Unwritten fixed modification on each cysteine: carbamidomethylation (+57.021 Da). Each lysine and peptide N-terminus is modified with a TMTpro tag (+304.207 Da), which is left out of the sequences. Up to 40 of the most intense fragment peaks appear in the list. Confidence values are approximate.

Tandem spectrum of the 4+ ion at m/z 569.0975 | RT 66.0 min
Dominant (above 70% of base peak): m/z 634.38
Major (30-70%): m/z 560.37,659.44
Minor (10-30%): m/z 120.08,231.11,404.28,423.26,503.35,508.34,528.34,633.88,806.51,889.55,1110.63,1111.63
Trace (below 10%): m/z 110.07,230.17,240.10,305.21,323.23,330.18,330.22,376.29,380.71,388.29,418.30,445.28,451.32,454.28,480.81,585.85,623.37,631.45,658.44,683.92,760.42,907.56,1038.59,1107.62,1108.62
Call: VVGVFTVPDKDGK
Certainty: high
Explained intensity: 73%; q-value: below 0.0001; Organism: Mus musculus; Observed mass: 2272.361 Da; Order not shown by the fragments: none
What each peak is:
immonium F	120.08
cleaved tag	305.21
a(1)	376.29
b(1)	404.28
y(6)³⁺	423.26
y(1)	451.32
b(2)	503.35
y(2)	508.34
y(4)²⁺	528.34
b(3)	560.37
y(5)²⁺	585.85
y(3)	623.37
a(4)	631.45
y(6)²⁺	634.38
b(4)	659.44
y(7)²⁺	683.92
PDKD internal	760.42
b(5)	806.51
b(6)-H2O	889.55
b(6)	907.56

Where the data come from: Material from Mus musculus was analysed. Recorded for this sample: material: heart. The digestion used trypsin. Acquisition: HCD on Orbitrap Fusion Lumos.